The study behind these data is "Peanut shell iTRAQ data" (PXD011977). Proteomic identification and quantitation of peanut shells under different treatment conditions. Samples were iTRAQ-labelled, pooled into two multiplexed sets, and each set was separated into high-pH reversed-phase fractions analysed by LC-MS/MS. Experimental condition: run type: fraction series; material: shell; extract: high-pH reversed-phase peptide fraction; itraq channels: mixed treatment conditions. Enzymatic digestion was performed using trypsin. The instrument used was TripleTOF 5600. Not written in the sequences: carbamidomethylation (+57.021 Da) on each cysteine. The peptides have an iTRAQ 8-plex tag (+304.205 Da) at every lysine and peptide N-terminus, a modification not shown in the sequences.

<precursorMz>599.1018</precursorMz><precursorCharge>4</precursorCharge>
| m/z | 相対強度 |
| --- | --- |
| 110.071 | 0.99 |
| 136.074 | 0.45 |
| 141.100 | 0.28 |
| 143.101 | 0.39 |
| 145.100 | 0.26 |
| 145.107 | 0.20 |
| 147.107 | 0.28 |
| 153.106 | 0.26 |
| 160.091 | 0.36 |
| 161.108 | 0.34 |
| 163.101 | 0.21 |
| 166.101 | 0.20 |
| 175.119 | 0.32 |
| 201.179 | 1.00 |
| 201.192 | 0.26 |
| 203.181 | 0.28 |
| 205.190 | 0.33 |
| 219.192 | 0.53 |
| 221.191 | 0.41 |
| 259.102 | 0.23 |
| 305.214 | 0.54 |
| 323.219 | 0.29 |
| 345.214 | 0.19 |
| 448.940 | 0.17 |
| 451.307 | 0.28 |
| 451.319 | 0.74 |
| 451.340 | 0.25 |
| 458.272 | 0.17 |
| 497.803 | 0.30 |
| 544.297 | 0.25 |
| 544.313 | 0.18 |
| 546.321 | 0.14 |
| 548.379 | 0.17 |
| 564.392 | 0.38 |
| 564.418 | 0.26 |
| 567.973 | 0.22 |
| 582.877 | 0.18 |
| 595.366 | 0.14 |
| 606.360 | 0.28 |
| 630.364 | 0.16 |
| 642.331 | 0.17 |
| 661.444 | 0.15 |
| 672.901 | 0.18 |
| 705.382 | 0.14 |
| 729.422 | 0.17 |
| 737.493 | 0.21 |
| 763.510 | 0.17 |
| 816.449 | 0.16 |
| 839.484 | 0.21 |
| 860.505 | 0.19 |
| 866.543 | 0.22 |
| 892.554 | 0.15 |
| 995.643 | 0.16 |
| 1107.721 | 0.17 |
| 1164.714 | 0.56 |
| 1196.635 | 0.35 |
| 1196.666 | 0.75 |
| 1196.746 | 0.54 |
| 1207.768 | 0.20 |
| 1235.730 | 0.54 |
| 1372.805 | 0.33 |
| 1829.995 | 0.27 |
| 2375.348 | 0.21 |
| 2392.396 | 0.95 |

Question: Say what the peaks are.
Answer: 110.071 is imm(H) | 451.319 is y1 | 458.272 is b7^3+ | 497.803 is b3^2+ | 544.297 is b9^3+ | 564.392 is y2 | 567.973 is b10^3+ | 737.493 is b1 | 763.510 is y4 | 866.543 is b2 | 892.554 is y5 | 1164.714 is b5 | 1235.730 is b6 | 1372.805 is b7 | 1829.995 is b11

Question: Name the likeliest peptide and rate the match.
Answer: KEQLGAHEEAQIK (0.99)

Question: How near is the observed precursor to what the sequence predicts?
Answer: The computed m/z is 599.1033; the error is therefore -2.6 ppm.

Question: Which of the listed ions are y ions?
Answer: y1, y2, y4 and y5.

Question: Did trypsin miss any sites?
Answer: The sequence shows 1: after K1.